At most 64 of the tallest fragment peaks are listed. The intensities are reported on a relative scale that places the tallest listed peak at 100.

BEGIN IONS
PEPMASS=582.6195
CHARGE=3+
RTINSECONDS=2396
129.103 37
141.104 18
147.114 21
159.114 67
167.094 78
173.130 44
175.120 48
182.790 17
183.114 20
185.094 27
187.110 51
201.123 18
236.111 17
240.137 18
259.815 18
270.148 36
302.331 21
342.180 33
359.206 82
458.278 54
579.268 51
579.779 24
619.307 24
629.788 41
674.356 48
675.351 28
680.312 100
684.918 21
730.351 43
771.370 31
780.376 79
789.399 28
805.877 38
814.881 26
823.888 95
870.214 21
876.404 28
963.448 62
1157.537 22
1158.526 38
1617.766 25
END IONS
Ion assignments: 159.114 is a2, 173.130 is int. TV-CO, 175.120 is y1, 183.114 is int. TV-H2O, 185.094 is int. PS, 187.110 is b2, 201.123 is int. TV, 270.148 is b3-H2O, 342.180 is y3-NH3, 359.206 is y3, 458.278 is y4, 579.268 is y10^2+, 629.788 is y11^2+, 674.356 is y6, 680.312 is y12^2+, 771.370 is y7-H2O, 780.376 is y14^2+, 814.881 is y15-H2O^2+, 823.888 is y15^2+, 876.404 is y8, 963.448 is y9, 1157.537 is y10
Likeliest peptide: VSTVTTH(cam)SSDSEVPSR [90%]
Modifications: carbamidomethylation on H7
Elemental formula: C70H116N22O30
Precursor error: +8.0 ppm
Cleavages seen: 11 of 15
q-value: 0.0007
Source protein: Clusterin (Clu, Q06890)
Location: 385-400
Taxon: Mus musculus
Order not shown by the fragments: T3-V4, S9-D10, S11-E12, P14-S15

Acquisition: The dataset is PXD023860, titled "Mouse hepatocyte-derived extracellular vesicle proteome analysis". The sample comes from Mus musculus. Experimental condition: strain: AML12; material: extracellular vesicles from hepatocyte conditioned medium; genotype: wild type; medium: serum-free medium; time: 48 h conditioning; extract: ultracentrifugation EV pellet. The digest was prepared with trypsin. Measurements were performed with Q Exactive as the instrument.